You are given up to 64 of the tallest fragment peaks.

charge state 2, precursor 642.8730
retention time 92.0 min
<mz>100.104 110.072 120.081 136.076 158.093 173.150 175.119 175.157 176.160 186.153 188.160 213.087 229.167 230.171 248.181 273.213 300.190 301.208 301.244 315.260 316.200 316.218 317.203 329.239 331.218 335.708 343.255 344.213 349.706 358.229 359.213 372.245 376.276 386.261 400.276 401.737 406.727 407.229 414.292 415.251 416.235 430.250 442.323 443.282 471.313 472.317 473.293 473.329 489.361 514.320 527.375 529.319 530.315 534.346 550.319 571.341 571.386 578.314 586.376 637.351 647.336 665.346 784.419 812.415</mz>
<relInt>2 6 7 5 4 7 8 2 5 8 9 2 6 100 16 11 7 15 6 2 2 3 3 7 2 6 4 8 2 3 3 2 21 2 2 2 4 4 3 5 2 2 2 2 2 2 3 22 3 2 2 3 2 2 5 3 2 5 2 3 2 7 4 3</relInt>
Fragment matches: intact tag (230.171), y2 (473.329), y1 (376.276), b1 (301.208), a1 (273.213), imm(F) (120.081), b5 (665.346), a4 (550.319), b3 (415.251), b4 (578.314), imm(Y) (136.076), a6 (784.419), b2 (358.229), b6 (812.415), a5 (637.351), b5-H2O (647.336)
Sequence: [+229.1629]-AGGYSFPK[+229.1629]
How sure: 99%
Modified residues: a TMT 6/10/11-plex tag on the N-terminus and a TMT 6/10/11-plex tag on K8
Formula: C55[13C]8H95N11[15N]2O15
Share of listed intensity explained: 54%
Residues the ladder does not order: none

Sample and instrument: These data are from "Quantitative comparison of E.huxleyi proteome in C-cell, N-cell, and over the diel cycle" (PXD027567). Source species: Emiliania huxleyi. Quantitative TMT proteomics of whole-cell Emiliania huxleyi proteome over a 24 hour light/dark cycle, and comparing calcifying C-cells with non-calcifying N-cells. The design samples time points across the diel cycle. Digestion of the proteins employed trypsin. Instrument: Q Exactive HF, HCD.